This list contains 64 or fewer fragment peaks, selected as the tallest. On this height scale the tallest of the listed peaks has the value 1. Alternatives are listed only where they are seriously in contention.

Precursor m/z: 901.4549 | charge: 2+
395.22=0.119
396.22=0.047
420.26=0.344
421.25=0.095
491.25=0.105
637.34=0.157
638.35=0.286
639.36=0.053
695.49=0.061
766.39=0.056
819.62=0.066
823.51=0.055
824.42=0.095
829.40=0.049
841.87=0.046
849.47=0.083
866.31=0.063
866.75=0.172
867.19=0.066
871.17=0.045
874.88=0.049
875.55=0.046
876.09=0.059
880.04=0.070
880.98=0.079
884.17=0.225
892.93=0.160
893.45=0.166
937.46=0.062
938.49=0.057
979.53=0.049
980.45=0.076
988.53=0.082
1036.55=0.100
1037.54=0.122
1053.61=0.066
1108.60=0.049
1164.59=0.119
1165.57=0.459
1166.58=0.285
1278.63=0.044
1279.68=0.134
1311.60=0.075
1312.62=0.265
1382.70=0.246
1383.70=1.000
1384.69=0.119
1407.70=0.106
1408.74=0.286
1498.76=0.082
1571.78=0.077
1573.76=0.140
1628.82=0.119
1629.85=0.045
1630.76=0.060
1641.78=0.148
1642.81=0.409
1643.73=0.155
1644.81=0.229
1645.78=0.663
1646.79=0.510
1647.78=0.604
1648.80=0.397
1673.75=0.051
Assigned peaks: 1165.57 [b8], 420.26 [b1], 638.35 [b3], 1166.58 [b8 iso1], 1382.70 [y12], 637.34 [y5], 1164.59 [y10], 395.22 [y3], 1407.70 [b10], 491.25 [b2], 1036.55 [b7], 421.25 [b1 iso1], 1311.60 [y11], 937.46 [b6], 695.49 [b4], 766.39 [y6], 823.51 [b5], 639.36 [b3 iso1], 979.53 [y8], 1278.63 [b9]
Ranking:
  [TMTpro]-DAFGQNVELEYGR [99%]
PTMs: a TMTpro tag on the N-terminus | Error: -0.8 ppm | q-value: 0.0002 | Protein match: Aconitate hydratase (KY5_6133, A0A291QHG3) | Position in protein: 135-147 | Stretches of unproven order: Y11-R13

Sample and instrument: The sample derives from Streptomyces formicae. Conditions of this sample: material: whole-cell biomass; medium: SFM agar; time: 5 days growth. The proteins underwent trypsin digestion. These are CID spectra acquired on Orbitrap Eclipse. MS2 resolution: low (0.5 m/z tolerance).